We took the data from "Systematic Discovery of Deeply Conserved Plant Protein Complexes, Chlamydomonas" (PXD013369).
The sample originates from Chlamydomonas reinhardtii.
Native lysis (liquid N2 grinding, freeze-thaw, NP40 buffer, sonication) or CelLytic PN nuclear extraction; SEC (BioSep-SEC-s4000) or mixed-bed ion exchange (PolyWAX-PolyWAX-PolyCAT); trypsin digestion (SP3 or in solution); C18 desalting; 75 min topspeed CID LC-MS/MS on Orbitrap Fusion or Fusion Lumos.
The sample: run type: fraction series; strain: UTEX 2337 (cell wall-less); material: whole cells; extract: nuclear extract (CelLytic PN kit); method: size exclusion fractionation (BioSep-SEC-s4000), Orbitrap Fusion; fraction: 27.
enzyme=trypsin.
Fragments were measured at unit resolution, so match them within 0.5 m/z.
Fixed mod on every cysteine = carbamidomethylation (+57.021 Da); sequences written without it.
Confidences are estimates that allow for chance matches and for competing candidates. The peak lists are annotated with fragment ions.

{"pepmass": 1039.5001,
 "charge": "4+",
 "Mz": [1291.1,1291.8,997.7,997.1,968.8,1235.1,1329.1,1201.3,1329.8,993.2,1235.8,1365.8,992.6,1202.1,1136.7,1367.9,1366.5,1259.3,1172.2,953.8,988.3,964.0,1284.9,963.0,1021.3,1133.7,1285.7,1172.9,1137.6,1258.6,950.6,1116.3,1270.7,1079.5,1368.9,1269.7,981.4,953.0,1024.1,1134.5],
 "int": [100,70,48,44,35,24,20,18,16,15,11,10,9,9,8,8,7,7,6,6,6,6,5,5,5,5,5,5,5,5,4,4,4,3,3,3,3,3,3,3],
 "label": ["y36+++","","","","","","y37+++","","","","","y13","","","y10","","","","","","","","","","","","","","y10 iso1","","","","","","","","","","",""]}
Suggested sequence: AVNPATSDYAVITGVEIHNWAAHLEEGGDPSM[Oxidation]EFIAPTK at M+1 (60%)